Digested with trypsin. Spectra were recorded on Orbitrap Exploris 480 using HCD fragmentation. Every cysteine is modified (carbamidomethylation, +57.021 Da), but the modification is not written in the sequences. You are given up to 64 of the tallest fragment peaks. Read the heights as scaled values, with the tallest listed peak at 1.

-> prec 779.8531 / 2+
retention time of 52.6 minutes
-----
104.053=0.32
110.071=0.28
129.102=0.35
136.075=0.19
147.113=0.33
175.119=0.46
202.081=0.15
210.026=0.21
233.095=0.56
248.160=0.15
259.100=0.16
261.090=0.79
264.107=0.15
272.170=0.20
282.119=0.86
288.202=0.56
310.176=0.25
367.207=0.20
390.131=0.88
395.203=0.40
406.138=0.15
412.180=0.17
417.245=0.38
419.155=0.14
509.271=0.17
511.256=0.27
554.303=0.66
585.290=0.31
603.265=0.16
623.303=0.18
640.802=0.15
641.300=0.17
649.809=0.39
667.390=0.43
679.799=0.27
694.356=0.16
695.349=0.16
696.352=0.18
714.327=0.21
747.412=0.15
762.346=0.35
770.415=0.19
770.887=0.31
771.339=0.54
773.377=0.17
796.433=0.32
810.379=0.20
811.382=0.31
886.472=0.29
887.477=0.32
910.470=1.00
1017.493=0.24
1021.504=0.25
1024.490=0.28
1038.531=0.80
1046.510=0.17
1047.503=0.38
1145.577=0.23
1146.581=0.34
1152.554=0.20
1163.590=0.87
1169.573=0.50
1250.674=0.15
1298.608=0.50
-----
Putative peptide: MEEMQNELHELR (prob. 99%)
Modified residues: none; Mass error: +0.1 ppm; Share of listed intensity explained: 51%; Cleavages seen: 11 of 11; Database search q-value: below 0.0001; Stretches of unproven order: none
Identified fragments: imm(M) at 104.053; imm(H) at 110.071; y1+ at 175.119; a2+ at 233.095; b2+ at 261.090; y2+ at 288.202; b3+ at 390.131; y3+ at 417.245; y8-NH3++ at 511.256; y4+ at 554.303; y9++ at 585.290; y10-H2O++ at 640.802; y10-NH3++ at 641.300; y10++ at 649.809; y5+ at 667.390; y11++ at 714.327; precursor-NH3++ at 771.339; y6+ at 796.433; y7+ at 910.470; y8-NH3+ at 1021.504; y8+ at 1038.531; y9-NH3+ at 1152.554; y9+ at 1169.573; y10+ at 1298.608
Apparently also in the isolation window: SGNM(ox)QNVDWAQYK (2+), giving y1+ at 147.113; y2+ at 310.176; b4+ at 406.138; y4+ at 509.271; y5+ at 695.349; y6+ at 810.379